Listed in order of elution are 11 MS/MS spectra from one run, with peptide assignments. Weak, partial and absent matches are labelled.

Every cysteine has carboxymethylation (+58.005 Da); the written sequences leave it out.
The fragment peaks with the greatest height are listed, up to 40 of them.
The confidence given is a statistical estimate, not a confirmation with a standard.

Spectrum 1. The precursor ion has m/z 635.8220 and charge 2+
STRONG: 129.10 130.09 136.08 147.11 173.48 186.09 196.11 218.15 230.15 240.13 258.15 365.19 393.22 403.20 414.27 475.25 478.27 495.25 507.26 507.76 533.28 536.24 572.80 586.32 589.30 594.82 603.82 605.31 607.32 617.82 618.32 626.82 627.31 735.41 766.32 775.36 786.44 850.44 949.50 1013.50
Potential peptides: {"(+27.99)-TKYDKELM(+15.99)AK": "65%", "T(+27.99)KYDKELM(+15.99)AK": "20%", "TK(+27.99)YDKELM(+15.99)AK": "5%"}
Too few site-determining ions to place the modification firmly.
Protein match: Paramyosin (MEDL_24660, A0A8S3RM96) | Residues: 299-308
Fragment annotation, taking the likeliest candidate:
* 129.10 = y1-H2O
* 130.09 = y1-NH3
* 136.08 = immonium Y
* 147.11 = y1
* 218.15 = y2
* 230.15 = a2
* 240.13 = b2-H2O
* 258.15 = b2
* 365.19 = y3
* 393.22 = a3
* 403.20 = b3-H2O
* 414.27 = y4-CH4SO
* 475.25 = y8-CH4SO^2+
* 478.27 = y4
* 507.26 = y8^2+
* 507.76 = y8^2+ isotope
* 536.24 = b4
* 589.30 = y5-H2O
* 603.82 = parent-CH4SO^2+
* 607.32 = y5
* 626.82 = parent-H2O^2+
* 627.31 = parent-NH3^2+
* 735.41 = y6
* 775.36 = b6-H2O
* 786.44 = y7-CH4SO
* 850.44 = y7
* 949.50 = y8-CH4SO
* 1013.50 = y8

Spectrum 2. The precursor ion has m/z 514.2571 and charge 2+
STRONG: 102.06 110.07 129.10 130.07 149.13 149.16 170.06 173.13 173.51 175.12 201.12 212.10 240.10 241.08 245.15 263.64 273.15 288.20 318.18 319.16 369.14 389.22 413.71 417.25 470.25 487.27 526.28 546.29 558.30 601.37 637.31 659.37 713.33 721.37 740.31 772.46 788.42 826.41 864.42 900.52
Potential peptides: {"QE(-18.01)ELEEIR": "65%", "QEE(-18.01)LEEIR": "20%"}
Too few site-determining ions to place the modification firmly.
Protein match: Paramyosin (MEDL_24660, A0A8S3RM96) | Residues: 309-316
Fragment annotation, taking the likeliest candidate:
* 102.06 = immonium E
* 175.12 = y1
* 212.10 = a2
* 240.10 = b2
* 288.20 = y2
* 369.14 = b3
* 417.25 = y3
* 546.29 = y4
* 659.37 = y5
* 740.31 = b6
* 788.42 = y6

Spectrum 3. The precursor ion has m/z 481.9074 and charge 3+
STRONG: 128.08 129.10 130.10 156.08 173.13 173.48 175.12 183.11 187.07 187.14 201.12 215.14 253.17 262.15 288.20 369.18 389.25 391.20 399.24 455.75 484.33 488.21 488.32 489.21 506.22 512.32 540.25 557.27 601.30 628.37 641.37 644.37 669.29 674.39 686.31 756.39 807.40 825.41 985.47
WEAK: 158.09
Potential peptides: {"IRELEDS(-18.01)LDSER": "45%", "IRELEDSLD(-18.01)SER": "35%", "IRELED(-18.01)SLDSER": "10%"}
Too few site-determining ions to place the modification firmly.
Protein match: Paramyosin (MEDL_24660, A0A8S3RM96) | Residues: 41-52
Fragment annotation, taking the likeliest candidate:
* 158.09 = y1-NH3
* 175.12 = y1
* 183.11 = int S(-18.01)L
* 253.17 = b2-NH3
* 391.20 = y3
* 399.24 = b3
* 484.33 = a4
* 488.21 = y4-H2O
* 506.22 = y4
* 512.32 = b4
* 601.30 = y5-H2O
* 641.37 = b5
* 756.39 = b6
* 807.40 = b7-H2O
* 825.41 = b7

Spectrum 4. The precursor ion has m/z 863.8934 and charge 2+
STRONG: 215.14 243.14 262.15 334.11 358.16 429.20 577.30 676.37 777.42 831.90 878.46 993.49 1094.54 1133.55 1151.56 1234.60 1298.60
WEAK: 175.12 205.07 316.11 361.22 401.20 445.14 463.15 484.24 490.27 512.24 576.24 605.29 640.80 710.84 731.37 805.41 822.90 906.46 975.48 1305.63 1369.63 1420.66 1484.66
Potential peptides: {"LEDAM(+15.99)GTS(+27.99)TTVSEVSR": "55%", "LEDAM(+15.99)GTST(+27.99)TVSEVSR": "35%"}
Too few site-determining ions to place the modification firmly.
Protein match: Paramyosin (MEDL_24660, A0A8S3RM96) | Residues: 76-91
Fragment annotation, taking the likeliest candidate:
* 175.12 = y1
* 205.07 = int M(+15.99)G
* 215.14 = a2
* 243.14 = b2
* 262.15 = y2
* 316.11 = int EDA
* 334.11 = int DAM(+15.99)
* 358.16 = b3
* 361.22 = y3
* 401.20 = a4
* 429.20 = b4
* 463.15 = int EDAM(+15.99)
* 490.27 = y4
* 512.24 = b5-CH4SO
* 576.24 = b5
* 577.30 = y5
* 640.80 = y12-H2O^2+
* 676.37 = y6
* 777.42 = y7
* 831.90 = parent-CH4SO^2+
* 878.46 = y8
* 975.48 = y9-H2O
* 993.49 = y9
* 1094.54 = y10
* 1133.55 = y11-H2O
* 1151.56 = y11
* 1234.60 = y12-CH4SO
* 1298.60 = y12
* 1305.63 = y13-CH4SO
* 1369.63 = y13
* 1420.66 = y14-CH4SO
* 1484.66 = y14

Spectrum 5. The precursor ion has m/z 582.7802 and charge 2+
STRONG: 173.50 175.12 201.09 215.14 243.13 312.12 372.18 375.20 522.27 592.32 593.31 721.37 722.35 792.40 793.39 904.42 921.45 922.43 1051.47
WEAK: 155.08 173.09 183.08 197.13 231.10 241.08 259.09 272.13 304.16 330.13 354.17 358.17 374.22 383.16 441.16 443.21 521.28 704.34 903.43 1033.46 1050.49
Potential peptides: {"LEEAEAFAQ(+0.98)R": "99%"}
Modifications: deamidation on Q9 | Chemical formula: C50H77N13O19 | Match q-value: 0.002 | Protein match: Paramyosin (MEDL_24660, A0A8S3RM96) | Residues: 724-733
Fragment annotation:
* 173.09 = int EA-CO
* 175.12 = y1
* 183.08 = int EA-H2O
* 201.09 = int EA
* 215.14 = a2
* 231.10 = int EE-CO
* 241.08 = int EE-H2O
* 243.13 = b2
* 259.09 = int EE
* 272.13 = int AEA
* 304.16 = y2
* 312.12 = int EEA-H2O
* 330.13 = int EEA
* 354.17 = b3-H2O
* 358.17 = y3-NH3
* 372.18 = b3
* 375.20 = y3
* 443.21 = b4
* 522.27 = y4
* 593.31 = y5
* 704.34 = y6-H2O
* 722.35 = y6
* 793.39 = y7
* 904.42 = y8-H2O
* 922.43 = y8
* 1033.46 = y9-H2O
* 1051.47 = y9

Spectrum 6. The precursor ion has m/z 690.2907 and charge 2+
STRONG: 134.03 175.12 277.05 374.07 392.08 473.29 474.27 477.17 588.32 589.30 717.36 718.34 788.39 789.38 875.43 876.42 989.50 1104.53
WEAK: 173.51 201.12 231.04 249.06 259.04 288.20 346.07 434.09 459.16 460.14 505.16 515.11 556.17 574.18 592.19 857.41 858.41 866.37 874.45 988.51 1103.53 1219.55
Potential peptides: {"CDDLSAEN(+0.98)GQLR": "95%", "CDDLSAENGQ(+0.98)LR": "5%"}
Too few site-determining ions to place the modification firmly.
Modifications: deamidation on N8 | Chemical formula: C53H86N16O25S | Protein match: Paramyosin (MEDL_24660, A0A8S3RM96) | Residues: 386-397
Fragment annotation, taking the likeliest candidate:
* 134.03 = a1
* 175.12 = y1
* 201.12 = int LS
* 249.06 = a2
* 259.04 = b2-H2O
* 277.05 = b2
* 288.20 = y2
* 374.07 = b3-H2O
* 392.08 = b3
* 473.29 = y4
* 477.17 = a4
* 505.16 = b4
* 574.18 = b5-H2O
* 588.32 = y5
* 592.19 = b5
* 717.36 = y6
* 788.39 = y7
* 857.41 = y8-H2O
* 875.43 = y8
* 988.51 = y9
* 1103.53 = y10

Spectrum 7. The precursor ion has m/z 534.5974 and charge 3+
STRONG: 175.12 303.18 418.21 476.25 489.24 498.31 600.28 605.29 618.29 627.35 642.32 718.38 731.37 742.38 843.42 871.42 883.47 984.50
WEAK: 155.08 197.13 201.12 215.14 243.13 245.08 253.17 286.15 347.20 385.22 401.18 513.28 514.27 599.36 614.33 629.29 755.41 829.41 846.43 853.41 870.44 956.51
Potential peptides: {"IRDLEN(+0.98)ELEADQR": "99%"}
Modifications: deamidation on N6 | Chemical formula: C65H108N20O27 | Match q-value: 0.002 | Protein match: Paramyosin (MEDL_24660, A0A8S3RM96) | Residues: 746-758
Fragment annotation:
* 175.12 = y1
* 215.14 = int LE-CO
* 243.13 = int LE
* 245.08 = int EN(+0.98)
* 253.17 = b2-NH3
* 286.15 = y2-NH3
* 303.18 = y2
* 385.22 = b3
* 401.18 = y3-NH3
* 418.21 = y3
* 489.24 = y4
* 498.31 = b4
* 599.36 = a5
* 600.28 = y5-H2O
* 618.29 = y5
* 627.35 = b5
* 731.37 = y6
* 742.38 = b6
* 843.42 = a7
* 853.41 = b7-H2O
* 871.42 = b7
* 956.51 = a8
* 984.50 = b8

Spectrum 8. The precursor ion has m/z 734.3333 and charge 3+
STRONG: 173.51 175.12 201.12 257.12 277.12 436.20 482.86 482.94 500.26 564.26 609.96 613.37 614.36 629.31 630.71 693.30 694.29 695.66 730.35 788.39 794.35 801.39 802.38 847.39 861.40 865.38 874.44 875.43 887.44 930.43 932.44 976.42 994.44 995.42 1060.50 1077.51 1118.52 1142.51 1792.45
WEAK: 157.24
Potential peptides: {"KDLE(+14.02)LSCAQFEATEQNM(+15.99)R": "70%", "KD(+14.02)LELSCAQFEATEQNM(+15.99)R": "15%"}
Too few site-determining ions to place the modification firmly.
Protein match: Paramyosin (MEDL_24660, A0A8S3RM96) | Residues: 102-119
Fragment annotation, taking the likeliest candidate:
* 175.12 = y1
* 201.12 = int LS
* 277.12 = int FE
* 436.20 = y3
* 500.26 = b4
* 564.26 = y4
* 629.31 = y5-CH4SO
* 693.30 = y5
* 730.35 = y6-CH4SO
* 794.35 = y6
* 801.39 = y7-CH4SO
* 847.39 = y7-H2O
* 861.40 = b7
* 865.38 = y7
* 930.43 = y8-CH4SO
* 932.44 = b8
* 976.42 = y8-H2O
* 994.44 = y8
* 1060.50 = b9

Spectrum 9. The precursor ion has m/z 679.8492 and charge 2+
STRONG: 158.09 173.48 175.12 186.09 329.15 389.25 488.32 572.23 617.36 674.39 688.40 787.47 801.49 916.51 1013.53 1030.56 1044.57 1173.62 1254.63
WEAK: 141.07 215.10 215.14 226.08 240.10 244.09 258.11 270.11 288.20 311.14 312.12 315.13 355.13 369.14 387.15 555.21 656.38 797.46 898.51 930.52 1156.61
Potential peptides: {"NAE(+14.02)NELGEVTVR(+14.02)": "65%", "NAE(+14.02)NELGE(+14.02)VTVR": "25%"}
Too few site-determining ions to place the modification firmly.
Protein match: Paramyosin (MEDL_24660, A0A8S3RM96) | Residues: 628-639
Fragment annotation, taking the likeliest candidate:
* 158.09 = a2
* 186.09 = b2
* 215.10 = int AE(+14.02)
* 226.08 = int NE-H2O
* 240.10 = int E(+14.02)N-H2O
* 244.09 = int NE
* 258.11 = int E(+14.02)N
* 288.20 = y2
* 311.14 = b3-H2O
* 312.12 = b3-NH3
* 329.15 = b3
* 369.14 = int E(+14.02)NE-H2O
* 387.15 = int E(+14.02)NE
* 389.25 = y3
* 488.32 = y4
* 555.21 = b5-NH3
* 572.23 = b5
* 617.36 = y5
* 656.38 = y6-H2O
* 674.39 = y6
* 787.47 = y7
* 898.51 = y8-H2O
* 916.51 = y8
* 1013.53 = y9-NH3
* 1030.56 = y9
* 1173.62 = y10

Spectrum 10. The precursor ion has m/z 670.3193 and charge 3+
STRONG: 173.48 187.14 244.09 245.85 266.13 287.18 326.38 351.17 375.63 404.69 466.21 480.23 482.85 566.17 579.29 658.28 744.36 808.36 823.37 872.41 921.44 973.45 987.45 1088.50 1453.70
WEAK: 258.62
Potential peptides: no reliable match

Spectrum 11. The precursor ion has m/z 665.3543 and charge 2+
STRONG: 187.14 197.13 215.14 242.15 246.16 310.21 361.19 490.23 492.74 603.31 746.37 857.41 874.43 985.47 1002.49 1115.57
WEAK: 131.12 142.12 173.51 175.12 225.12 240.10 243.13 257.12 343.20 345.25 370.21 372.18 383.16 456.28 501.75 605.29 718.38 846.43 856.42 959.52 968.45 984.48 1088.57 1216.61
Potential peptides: {"ITIQQE(+14.02)LEDAR": "90%"}
Modifications: methylation on E6 | Chemical formula: C56H96N16O21 | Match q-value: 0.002 | Protein match: Paramyosin (MEDL_24660, A0A8S3RM96) | Residues: 606-616
Fragment annotation:
* 175.12 = y1
* 187.14 = a2
* 197.13 = b2-H2O
* 215.14 = b2
* 225.12 = int LE-H2O
* 242.15 = int IQ
* 243.13 = int LE
* 246.16 = y2
* 257.12 = int QQ
* 310.21 = b3-H2O
* 343.20 = int TIQ
* 361.19 = y3
* 370.21 = int IQQ
* 456.28 = b4
* 490.23 = y4
* 492.74 = y8-H2O^2+
* 501.75 = y8^2+
* 603.31 = y5
* 746.37 = y6
* 856.42 = y7-H2O
* 857.41 = y7-NH3
* 874.43 = y7
* 984.48 = y8-H2O
* 985.47 = y8-NH3
* 1002.49 = y8
* 1115.57 = y9
* 1216.61 = y10

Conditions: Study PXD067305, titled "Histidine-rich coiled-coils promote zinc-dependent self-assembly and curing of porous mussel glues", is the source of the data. Organism(s): Mytilus edulis. enzyme=trypsin. Instrument used: Orbitrap Fusion.